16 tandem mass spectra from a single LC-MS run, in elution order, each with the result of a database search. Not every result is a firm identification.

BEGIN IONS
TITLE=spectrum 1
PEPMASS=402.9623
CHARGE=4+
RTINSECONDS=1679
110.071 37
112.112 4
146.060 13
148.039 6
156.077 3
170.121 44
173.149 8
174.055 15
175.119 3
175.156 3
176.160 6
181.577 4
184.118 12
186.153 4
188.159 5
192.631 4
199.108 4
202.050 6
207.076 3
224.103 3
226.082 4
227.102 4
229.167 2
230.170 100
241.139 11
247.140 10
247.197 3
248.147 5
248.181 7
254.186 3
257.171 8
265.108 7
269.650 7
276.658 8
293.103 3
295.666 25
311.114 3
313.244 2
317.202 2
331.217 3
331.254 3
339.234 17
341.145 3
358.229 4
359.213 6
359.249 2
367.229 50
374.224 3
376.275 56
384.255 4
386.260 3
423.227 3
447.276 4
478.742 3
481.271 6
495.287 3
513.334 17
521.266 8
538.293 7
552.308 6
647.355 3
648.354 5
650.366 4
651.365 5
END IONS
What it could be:
  (+229.16)-HNGPENW(+31.99)HK(+229.16), probability 85%
Modifications: a TMT 6/10/11-plex tag on the N-terminus, dioxidation on W7 and a TMT 6/10/11-plex tag on K9 | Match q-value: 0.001
Fragment ions:
110.071,H immonium
184.118,b1++
230.170,cleaved tag
241.139,b2++
257.171,y2++
269.650,b3++
339.234,a1
341.145,internal-PEN
359.249,y1-NH3
367.229,b1
376.275,y1
423.227,y4++
478.742,y5-H2O++
481.271,b2
513.334,y2
521.266,b3-NH3
538.293,b3

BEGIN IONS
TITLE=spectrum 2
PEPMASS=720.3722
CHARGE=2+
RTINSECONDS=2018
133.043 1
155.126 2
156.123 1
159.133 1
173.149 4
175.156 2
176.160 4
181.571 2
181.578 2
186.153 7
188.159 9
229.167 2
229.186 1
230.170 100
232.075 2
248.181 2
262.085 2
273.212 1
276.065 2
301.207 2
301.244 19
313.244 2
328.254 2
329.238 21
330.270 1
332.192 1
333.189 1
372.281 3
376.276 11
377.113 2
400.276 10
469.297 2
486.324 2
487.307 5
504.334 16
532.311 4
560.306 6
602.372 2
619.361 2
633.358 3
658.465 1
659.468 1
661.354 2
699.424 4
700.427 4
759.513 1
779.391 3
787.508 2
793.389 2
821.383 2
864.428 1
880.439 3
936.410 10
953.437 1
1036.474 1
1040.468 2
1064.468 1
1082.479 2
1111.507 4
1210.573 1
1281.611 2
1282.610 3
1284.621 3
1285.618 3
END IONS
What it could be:
  (+229.16)-VAC(+57.02)TC(+57.02)DQK(+229.16), probability 99%
Modifications: a TMT 6/10/11-plex tag on the N-terminus, carbamidomethylation on C3, carbamidomethylation on C5 and a TMT 6/10/11-plex tag on K8 | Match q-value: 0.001
Fragment ions:
133.043,C(cam) immonium
230.170,cleaved tag
301.244,a1
329.238,b1
372.281,a2
376.276,y1
377.113,internal-TC(+57.02)D
400.276,b2
486.324,y2-H2O
487.307,y2-NH3
504.334,y2
532.311,a3
560.306,b3
619.361,y3
633.358,a4
661.354,b4
779.391,y4
793.389,a5
821.383,b5
880.439,y5
936.410,b6
1036.474,a7
1040.468,y6
1064.468,b7
1111.507,y7

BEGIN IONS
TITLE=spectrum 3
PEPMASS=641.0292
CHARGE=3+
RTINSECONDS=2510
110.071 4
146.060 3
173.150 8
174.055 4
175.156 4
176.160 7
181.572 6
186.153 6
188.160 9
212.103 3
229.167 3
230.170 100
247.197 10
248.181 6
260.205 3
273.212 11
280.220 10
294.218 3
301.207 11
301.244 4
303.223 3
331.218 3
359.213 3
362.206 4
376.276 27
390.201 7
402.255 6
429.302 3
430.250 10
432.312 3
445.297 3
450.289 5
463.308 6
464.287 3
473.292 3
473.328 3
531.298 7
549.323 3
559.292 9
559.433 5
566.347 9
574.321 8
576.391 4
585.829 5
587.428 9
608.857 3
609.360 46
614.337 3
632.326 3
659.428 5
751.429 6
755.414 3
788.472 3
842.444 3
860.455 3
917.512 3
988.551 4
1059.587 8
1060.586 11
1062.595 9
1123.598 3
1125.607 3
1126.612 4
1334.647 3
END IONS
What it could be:
  (+229.16)-K(+229.16)PNEGADGQW(+3.99)K(+229.16), probability 90%
Modifications: a TMT 6/10/11-plex tag on the N-terminus, a TMT 6/10/11-plex tag on K1, oxidation to kynurenine on W10 and a TMT 6/10/11-plex tag on K11 | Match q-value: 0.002
Fragment ions:
230.170,cleaved tag
294.218,b1++
376.276,y1
464.287,b4++
549.323,y2-NH3
559.433,a1
566.347,y2
585.829,b7++
587.428,b1
614.337,b8++
751.429,y4
1334.647,y10

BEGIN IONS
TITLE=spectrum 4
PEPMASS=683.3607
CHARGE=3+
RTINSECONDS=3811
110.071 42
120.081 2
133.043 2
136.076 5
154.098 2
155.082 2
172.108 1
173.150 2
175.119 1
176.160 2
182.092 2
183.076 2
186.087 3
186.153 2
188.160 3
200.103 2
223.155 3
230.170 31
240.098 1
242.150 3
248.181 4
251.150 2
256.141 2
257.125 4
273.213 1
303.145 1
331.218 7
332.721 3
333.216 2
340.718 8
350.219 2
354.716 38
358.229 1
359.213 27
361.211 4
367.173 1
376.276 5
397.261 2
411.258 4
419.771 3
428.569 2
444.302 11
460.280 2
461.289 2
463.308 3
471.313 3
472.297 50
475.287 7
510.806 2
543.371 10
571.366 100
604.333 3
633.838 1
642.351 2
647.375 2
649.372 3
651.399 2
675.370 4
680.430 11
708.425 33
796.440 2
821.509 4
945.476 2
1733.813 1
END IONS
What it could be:
  (+229.16)-MVSGAYRQEFGESK(+229.16) isolated at M+1, probability 90%
Modifications: a TMT 6/10/11-plex tag on the N-terminus and a TMT 6/10/11-plex tag on K14 | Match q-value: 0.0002
Fragment ions:
120.081,F immonium
136.076,Y immonium
223.155,y2-H2O++
230.170,cleaved tag
333.216,a1
361.211,b1
376.276,y1
460.280,b2
463.308,y2
604.333,b4
647.375,a5
649.372,y4
675.370,b5
796.440,y5

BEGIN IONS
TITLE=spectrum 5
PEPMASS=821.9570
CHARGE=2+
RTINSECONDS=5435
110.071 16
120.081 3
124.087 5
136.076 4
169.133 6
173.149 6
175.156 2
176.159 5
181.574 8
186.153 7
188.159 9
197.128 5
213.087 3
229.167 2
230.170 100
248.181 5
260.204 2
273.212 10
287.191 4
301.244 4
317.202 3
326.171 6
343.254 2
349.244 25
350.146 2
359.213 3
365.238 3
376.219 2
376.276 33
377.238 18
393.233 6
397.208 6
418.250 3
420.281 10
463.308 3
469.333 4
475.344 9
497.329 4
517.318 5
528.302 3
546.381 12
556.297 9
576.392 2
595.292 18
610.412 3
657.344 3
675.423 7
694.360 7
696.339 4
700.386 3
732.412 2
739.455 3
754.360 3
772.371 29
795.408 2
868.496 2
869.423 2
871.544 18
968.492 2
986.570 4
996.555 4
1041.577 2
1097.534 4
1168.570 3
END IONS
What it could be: no confident match

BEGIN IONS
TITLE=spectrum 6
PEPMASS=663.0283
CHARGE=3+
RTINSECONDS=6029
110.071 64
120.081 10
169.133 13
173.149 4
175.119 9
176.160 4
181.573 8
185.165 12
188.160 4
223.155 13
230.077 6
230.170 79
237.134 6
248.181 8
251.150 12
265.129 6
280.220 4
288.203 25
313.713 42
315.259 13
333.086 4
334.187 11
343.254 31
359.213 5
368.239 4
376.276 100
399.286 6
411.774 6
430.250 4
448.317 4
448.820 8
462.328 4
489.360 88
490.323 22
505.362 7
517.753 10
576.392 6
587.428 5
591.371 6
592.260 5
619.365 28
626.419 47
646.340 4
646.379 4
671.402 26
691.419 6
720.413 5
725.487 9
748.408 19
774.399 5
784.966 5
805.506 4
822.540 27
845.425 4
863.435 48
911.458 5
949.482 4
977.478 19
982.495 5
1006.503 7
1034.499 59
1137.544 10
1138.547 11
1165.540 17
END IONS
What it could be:
  (+229.16)-LFQ(+0.98)EDNGMPVHLK(+229.16), probability 99%
Modifications: a TMT 6/10/11-plex tag on the N-terminus, deamidation on Q3 and a TMT 6/10/11-plex tag on K13 | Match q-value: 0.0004
Fragment ions:
110.071,H immonium
120.081,F immonium
223.155,internal-HL-CO
230.077,internal-DN
230.170,cleaved tag
237.134,internal-VH
251.150,internal-HL
313.713,y3++
315.259,a1
334.187,internal-PVH
343.254,b1
376.276,y1
411.774,y5++
462.328,a2
489.360,y2
490.323,b2
591.371,a3
619.365,b3
626.419,y3
720.413,a4
725.487,y4
748.408,b4
805.506,y5-NH3
822.540,y5
845.425,b5-H2O
863.435,b5
949.482,a6
977.478,b6
1006.503,a7
1034.499,b7
1137.544,a8
1138.547,a8 13C
1165.540,b8

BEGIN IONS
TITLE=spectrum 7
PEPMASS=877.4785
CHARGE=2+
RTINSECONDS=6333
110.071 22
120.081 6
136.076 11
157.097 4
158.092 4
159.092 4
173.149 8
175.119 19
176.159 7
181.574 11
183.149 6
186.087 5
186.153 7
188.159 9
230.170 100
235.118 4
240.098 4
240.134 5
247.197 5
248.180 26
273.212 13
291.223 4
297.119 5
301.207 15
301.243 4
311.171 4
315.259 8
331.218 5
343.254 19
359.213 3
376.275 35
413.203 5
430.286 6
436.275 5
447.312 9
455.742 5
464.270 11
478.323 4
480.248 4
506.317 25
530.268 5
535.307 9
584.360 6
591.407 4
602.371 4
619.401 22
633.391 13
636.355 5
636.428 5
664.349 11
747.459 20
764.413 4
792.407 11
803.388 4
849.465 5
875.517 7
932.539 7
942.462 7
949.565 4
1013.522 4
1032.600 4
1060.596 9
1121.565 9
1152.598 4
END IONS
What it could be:
  (+229.16)-AYAQ(+0.98)QLTDWAK(+229.16), probability 95%
Modifications: a TMT 6/10/11-plex tag on the N-terminus, deamidation on Q4 and a TMT 6/10/11-plex tag on K11 | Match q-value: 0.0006
Fragment ions:
136.076,Y immonium
159.092,W immonium
230.170,cleaved tag
273.212,a1
301.207,b1
376.275,y1
430.286,y2-NH3
436.275,a2
447.312,y2
464.270,b2
535.307,b3
633.391,y3
636.355,a4
664.349,b4
764.413,a5
792.407,b5
849.465,y5
1121.565,b8

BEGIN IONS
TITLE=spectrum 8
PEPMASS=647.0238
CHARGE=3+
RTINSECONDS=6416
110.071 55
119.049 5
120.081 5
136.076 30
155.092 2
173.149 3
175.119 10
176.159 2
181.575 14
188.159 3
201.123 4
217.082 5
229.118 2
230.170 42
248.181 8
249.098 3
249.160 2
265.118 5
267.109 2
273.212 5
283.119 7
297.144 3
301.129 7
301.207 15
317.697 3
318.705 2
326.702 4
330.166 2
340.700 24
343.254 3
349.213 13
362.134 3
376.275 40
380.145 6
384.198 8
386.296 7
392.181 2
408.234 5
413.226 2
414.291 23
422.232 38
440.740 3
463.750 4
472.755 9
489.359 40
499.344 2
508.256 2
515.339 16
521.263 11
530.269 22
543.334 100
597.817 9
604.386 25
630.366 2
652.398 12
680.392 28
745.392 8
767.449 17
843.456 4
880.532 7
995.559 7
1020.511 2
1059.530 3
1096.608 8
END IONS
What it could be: no confident match

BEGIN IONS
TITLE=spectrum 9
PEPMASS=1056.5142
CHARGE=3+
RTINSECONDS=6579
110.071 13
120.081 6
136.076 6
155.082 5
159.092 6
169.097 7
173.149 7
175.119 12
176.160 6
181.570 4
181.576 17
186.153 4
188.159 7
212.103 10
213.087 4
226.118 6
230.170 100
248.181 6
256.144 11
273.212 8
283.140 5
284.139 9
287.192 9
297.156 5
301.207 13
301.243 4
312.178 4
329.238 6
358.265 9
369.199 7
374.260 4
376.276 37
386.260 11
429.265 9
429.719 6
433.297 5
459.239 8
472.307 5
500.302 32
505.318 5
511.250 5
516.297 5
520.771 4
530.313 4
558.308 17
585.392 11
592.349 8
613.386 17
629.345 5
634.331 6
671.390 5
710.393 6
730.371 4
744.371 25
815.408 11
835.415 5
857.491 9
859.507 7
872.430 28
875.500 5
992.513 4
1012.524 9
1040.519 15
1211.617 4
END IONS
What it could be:
  (+229.16)-AQEADAGPAPW(+15.99)ASGPNAAC(+57.02)ELVLTTMHR isolated at M+1, probability 45%
  (+229.16)-AQEADAGPAPWASGPNAAC(+57.02)ELVLTTM(+15.99)HR isolated at M+1, probability 40%
Fragment ions for the leading candidate:
110.071,H immonium
159.092,W immonium
175.119,y1
226.118,internal-AGP
230.170,cleaved tag
273.212,a1
283.140,internal-PNA
297.156,internal-AGPA
301.207,b1
312.178,y2
429.265,b2
530.313,a3
558.308,b3
629.345,b4
744.371,b5
815.408,b6
835.415,y15++
872.430,b7
1012.524,a9
1040.519,b9

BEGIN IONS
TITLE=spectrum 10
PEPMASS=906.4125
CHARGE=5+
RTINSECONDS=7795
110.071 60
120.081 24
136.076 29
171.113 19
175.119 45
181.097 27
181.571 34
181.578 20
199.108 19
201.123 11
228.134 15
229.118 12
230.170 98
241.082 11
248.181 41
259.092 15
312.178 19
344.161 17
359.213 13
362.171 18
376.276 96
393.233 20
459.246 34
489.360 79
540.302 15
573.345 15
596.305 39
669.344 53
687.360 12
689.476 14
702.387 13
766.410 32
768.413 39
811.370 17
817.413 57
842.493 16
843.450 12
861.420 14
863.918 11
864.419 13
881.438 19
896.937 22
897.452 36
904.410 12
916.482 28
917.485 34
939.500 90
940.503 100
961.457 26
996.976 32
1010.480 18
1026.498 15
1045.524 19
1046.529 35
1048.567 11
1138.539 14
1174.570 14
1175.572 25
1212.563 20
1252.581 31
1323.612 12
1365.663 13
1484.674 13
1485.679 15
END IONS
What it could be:
  (+229.16)-YFEVEEADGNTHWWFGGGC(+57.02)DLTPTYLNQEDAVHFHR isolated at M+1, probability 99%
Modifications: a TMT 6/10/11-plex tag on the N-terminus and carbamidomethylation on C19 | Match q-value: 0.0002
Fragment ions:
110.071,H immonium
120.081,F immonium
136.076,Y immonium
175.119,y1
230.170,cleaved tag
312.178,y2
344.161,internal-PTY-H2O
362.171,internal-PTY
393.233,b1
459.246,y3
540.302,b2
596.305,y4
669.344,b3
766.410,y6
768.413,b4
811.370,b12++
863.918,y14++
864.419,y7-NH3
881.438,y7
897.452,b5
904.410,b13++
1010.480,y8
1026.498,b6
1138.539,y9
1212.563,b8
1252.581,y10
1365.663,y11
1484.674,b11
1485.679,b11 13C

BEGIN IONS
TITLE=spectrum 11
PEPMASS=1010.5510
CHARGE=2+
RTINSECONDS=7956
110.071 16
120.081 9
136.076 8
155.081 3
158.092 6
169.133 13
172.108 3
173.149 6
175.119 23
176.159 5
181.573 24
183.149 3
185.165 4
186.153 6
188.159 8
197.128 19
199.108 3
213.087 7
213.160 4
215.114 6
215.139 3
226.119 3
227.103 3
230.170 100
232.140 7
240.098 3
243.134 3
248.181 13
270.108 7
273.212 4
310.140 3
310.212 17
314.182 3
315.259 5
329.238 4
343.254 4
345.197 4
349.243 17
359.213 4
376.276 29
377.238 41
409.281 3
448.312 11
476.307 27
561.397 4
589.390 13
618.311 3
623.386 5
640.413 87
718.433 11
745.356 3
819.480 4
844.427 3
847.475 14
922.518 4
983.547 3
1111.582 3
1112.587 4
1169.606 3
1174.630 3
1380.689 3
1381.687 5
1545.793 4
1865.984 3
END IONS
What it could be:
  (+229.16)-FVIEEYTGPDPVLVGR, probability 99%
Modifications: a TMT 6/10/11-plex tag on the N-terminus | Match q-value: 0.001 | Cleavage: one end was not made by the enzyme
Fragment ions:
120.081,F immonium
136.076,Y immonium
155.081,internal-GP
158.092,y1-NH3
169.133,internal-PV-CO
175.119,y1
185.165,internal-VI-CO
197.128,internal-PV
213.087,internal-PD
213.160,internal-VI
215.114,y2-NH3
215.139,internal-IE-CO
230.170,cleaved tag
232.140,y2
243.134,internal-IE
270.108,internal-GPD
310.140,internal-PDP
310.212,internal-PVL
314.182,y3-NH3
349.243,a1
377.238,b1
409.281,internal-PVLV
448.312,a2
476.307,b2
561.397,a3
589.390,b3
623.386,y6-NH3
640.413,y6
718.433,b4
819.480,a5
847.475,b5
1111.582,b7
1380.689,b10

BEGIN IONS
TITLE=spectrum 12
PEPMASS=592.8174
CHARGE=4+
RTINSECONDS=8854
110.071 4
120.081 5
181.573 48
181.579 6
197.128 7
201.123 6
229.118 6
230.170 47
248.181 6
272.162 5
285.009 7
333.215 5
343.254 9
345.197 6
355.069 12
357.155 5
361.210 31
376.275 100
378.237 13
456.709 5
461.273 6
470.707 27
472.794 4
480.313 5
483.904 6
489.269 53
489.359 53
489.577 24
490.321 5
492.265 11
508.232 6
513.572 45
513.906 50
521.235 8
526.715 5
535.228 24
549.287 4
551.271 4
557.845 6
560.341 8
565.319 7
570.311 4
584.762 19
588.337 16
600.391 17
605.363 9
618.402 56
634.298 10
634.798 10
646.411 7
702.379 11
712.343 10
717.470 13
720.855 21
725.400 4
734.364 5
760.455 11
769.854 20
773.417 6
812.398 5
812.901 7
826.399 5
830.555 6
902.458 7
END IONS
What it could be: unidentified

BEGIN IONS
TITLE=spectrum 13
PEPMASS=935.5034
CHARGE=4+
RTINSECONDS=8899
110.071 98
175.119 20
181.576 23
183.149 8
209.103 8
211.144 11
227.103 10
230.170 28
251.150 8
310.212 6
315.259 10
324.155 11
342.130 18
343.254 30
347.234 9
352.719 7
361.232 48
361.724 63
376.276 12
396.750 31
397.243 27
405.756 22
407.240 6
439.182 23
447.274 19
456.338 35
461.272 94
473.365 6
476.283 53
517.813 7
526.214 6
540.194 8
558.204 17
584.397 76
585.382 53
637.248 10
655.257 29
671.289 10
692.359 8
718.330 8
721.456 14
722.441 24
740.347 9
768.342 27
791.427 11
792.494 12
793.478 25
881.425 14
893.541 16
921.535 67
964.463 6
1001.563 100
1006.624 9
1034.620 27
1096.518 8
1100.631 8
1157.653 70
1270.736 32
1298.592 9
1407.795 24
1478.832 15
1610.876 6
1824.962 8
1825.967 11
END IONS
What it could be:
  (+229.16)-LIQHAQ(+0.98)IPPEDSEIITNMAHLGVPIVTDSTLR, probability 55%
  (+229.16)-LIQ(+0.98)HAQIPPEDSEIITNMAHLGVPIVTDSTLR, probability 40%
Fragment ions for the leading candidate:
110.071,H immonium
175.119,y1
183.149,internal-IP-CO
209.103,internal-HA
211.144,internal-IP
227.103,internal-PE
230.170,cleaved tag
251.150,internal-HL
310.212,internal-VPI
315.259,a1
324.155,internal-PPE
342.130,internal-PED
343.254,b1
352.719,b4-NH3++
361.232,b4++
396.750,b5++
407.240,internal-HLGV
439.182,internal-PPED
456.338,b2
461.272,b6++
476.283,y4
517.813,b7++
526.214,internal-PPEDS
558.204,internal-PEDSE
584.397,b3
655.257,internal-PPEDSE
671.289,internal-PEDSEI
692.359,y6
721.456,b4
791.427,y7
792.494,b5
893.541,a6
921.535,b6
1001.563,y9
1006.624,a7
1034.620,b7
1100.631,y10
1157.653,y11
1270.736,y12
1407.795,y13
1478.832,y14
1824.962,y17
1825.967,y17 13C

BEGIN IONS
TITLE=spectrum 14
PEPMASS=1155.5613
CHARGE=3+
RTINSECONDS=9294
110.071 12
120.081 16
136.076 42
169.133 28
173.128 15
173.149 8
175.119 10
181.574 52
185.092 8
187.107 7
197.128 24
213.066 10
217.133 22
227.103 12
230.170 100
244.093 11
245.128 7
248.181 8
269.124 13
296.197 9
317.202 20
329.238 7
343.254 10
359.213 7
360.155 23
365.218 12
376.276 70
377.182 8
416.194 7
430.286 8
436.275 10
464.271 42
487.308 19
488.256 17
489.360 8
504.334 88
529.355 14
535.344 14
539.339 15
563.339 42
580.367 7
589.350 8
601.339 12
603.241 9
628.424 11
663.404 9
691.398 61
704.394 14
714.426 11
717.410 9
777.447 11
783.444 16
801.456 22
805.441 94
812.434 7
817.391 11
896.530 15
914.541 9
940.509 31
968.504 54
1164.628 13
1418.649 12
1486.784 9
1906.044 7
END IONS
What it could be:
  (+229.16)-EELISIPEFSPVSEM(+15.99)IPGMSLDQN(+0.98)GTGNAR, probability 65%
  (+229.16)-EELISIPEFSPVSEM(+15.99)IPGMSLDQ(+0.98)NGTGNAR, probability 5%
Fragment ions for the leading candidate:
120.081,F immonium
175.119,y1
230.170,cleaved tag
359.213,b1
488.256,b2
601.339,b3
714.426,b4
783.444,b5-H2O
801.456,b5
896.530,b6-H2O
914.541,b6

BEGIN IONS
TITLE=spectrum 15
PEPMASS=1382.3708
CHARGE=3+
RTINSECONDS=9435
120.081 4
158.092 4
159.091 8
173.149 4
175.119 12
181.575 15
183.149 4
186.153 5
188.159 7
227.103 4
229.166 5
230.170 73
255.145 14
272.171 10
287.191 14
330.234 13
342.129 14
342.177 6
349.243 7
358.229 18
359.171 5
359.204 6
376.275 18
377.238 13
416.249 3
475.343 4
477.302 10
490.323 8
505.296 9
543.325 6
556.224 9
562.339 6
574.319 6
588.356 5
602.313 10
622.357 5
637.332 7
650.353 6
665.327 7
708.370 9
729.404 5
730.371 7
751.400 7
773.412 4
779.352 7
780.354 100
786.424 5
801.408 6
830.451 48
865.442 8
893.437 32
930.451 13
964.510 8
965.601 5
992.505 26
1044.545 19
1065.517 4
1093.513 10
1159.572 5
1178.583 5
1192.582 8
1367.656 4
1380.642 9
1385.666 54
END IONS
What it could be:
  (+229.16)-FLC(+57.02)TPLAAAC(+57.02)PSGAEQGDAAGERAELLLLQSTAEQLR isolated at M+1, probability 60%
Fragment ions:
120.081,F immonium
158.092,y1-NH3
175.119,y1
230.170,cleaved tag
349.243,a1
377.238,b1
490.323,b2
622.357,a3
650.353,b3
751.400,b4
1380.642,b25++

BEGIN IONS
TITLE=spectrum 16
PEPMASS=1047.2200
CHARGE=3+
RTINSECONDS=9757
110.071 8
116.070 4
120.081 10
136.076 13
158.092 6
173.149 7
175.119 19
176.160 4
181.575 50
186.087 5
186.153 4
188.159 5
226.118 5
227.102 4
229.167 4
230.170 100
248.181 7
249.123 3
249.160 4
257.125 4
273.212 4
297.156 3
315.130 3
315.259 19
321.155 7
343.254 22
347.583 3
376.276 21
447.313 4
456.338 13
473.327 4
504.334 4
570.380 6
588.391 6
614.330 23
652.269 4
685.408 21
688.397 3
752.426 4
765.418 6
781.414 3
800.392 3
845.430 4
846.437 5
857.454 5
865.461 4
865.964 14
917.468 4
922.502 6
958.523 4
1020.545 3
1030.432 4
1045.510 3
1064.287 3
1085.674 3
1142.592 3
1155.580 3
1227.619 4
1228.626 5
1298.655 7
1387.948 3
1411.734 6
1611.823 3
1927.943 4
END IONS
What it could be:
  (+229.16)-LLNN(+0.98)GDK(+229.16)WEAEIAANIQADYLYR, probability 99%
Modifications: a TMT 6/10/11-plex tag on the N-terminus, deamidation on N4 and a TMT 6/10/11-plex tag on K7
Fragment ions:
136.076,Y immonium
158.092,y1-NH3
175.119,y1
230.170,cleaved tag
257.125,internal-AAN
315.130,internal-QAD
315.259,a1
321.155,y2-NH3
343.254,b1
456.338,b2
570.380,b3
614.330,y4
685.408,b4
765.418,b9++
800.392,y6
857.454,b6
865.461,b11++
1155.580,y9

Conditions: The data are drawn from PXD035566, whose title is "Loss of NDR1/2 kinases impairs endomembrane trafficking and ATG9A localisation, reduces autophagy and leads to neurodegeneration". Organism: Mus musculus. The sample: strain: C57BL/6J background; material: hippocampus; time: postnatal day 20; extract: total proteome (phospho-enrichment flow-through), high-pH reversed-phase fraction; tmt mix: 5 control and 5 Ndr1/2 double knockout hippocampi; fraction: high-pH fraction 4. Proteins were subjected to digestion with trypsin. Which instrument and fragmentation? Orbitrap Eclipse and HCD.